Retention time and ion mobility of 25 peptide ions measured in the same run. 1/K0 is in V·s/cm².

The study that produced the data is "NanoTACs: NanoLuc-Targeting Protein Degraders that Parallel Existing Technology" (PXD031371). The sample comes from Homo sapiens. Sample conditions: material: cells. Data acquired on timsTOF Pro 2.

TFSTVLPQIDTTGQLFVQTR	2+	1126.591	103.0	1.243
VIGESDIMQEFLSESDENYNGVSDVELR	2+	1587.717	109.4	1.394
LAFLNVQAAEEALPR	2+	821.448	99.4	1.044
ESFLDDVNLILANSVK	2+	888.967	114.2	1.075
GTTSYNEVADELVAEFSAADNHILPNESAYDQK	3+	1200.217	110.3	1.058
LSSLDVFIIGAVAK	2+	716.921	105.1	0.987
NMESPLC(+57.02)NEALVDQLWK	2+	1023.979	102.5	1.150
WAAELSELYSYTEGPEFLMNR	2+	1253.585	110.4	1.262
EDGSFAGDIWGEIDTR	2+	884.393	98.9	1.062
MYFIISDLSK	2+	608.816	94.4	0.910
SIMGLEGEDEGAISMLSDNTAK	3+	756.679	97.5	0.984
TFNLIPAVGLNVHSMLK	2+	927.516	100.6	1.200
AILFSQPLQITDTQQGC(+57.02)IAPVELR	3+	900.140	104.2	1.068
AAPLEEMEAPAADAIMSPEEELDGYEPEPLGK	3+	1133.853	107.6	1.083
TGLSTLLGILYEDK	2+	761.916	110.5	0.998
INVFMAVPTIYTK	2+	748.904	99.2	0.993
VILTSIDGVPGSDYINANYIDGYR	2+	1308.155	102.7	1.257
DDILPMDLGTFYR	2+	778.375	105.2	0.995
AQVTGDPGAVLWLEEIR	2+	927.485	103.2	1.089
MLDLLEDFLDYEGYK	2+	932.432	116.4	1.096
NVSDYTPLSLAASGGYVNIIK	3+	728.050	104.0	0.993
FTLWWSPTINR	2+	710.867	101.6	0.961
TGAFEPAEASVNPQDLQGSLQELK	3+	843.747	95.9	1.025
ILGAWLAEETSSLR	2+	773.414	98.6	1.004
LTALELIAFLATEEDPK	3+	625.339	117.6	0.905